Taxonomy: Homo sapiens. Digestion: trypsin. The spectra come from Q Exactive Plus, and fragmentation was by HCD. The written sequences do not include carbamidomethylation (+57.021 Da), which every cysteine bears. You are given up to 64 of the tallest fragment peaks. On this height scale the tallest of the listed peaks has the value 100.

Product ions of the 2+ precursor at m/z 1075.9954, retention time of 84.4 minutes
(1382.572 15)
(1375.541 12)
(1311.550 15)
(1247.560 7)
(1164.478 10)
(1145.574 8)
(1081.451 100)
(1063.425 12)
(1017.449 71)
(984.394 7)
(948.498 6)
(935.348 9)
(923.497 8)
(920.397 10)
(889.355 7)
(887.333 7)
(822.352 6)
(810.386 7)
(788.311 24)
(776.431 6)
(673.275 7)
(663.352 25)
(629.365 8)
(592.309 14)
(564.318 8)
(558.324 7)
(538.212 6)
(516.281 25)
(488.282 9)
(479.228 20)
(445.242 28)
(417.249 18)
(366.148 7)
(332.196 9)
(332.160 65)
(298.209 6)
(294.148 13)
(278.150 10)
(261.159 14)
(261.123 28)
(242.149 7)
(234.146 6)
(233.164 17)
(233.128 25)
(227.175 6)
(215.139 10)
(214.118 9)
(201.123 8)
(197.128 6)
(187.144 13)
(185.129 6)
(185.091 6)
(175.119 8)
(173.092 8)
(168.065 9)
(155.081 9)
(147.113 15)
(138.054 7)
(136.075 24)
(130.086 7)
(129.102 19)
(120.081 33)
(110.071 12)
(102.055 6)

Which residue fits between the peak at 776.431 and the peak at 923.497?
A difference of 147.066 is observed; it matches phenylalanine (F), residue mass 147.068.

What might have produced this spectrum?
LFPYALAFM[Oxidation]PPGYEEDM[Oxidation]K
Assignment confidence: 99%

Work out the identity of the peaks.
y1 147.113 | y2 294.148 | y4 538.212 | y7 887.333 | y8 984.394 | y9 1081.451 | y11 1375.541 | b2 261.159 | b5 592.309 | b7 776.431 | b8 923.497 | y1-H2O 129.102 | y1-NH3 130.086 | y8-CH4SO 920.397 | y9-CH4SO 1017.449 | y9-H2O 1063.425 | y10-CH4SO 1164.478 | y11-CH4SO 1311.550 | a2 233.164 | a5 564.318 | internal-PYA 332.160 | internal-LAF 332.196 | internal-AFM[Oxidation] 366.148 | internal-PYAL 445.242 | internal-FPYA 479.228 | internal-PYALA 516.281 | imm. E 102.055 | imm. F 120.081 | imm. Y 136.075

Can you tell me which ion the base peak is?
Identity of m/z 1081.451: y9 - the last 9 residues (PPGYEEDMK), charge 1+.

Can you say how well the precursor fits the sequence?
Taking 1075.9943 as the calculated m/z, the error equals +1.0 ppm.

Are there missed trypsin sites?
The peptide contains none.

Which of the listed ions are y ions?
y1, y2, y4, y7, y8, y9 and y11.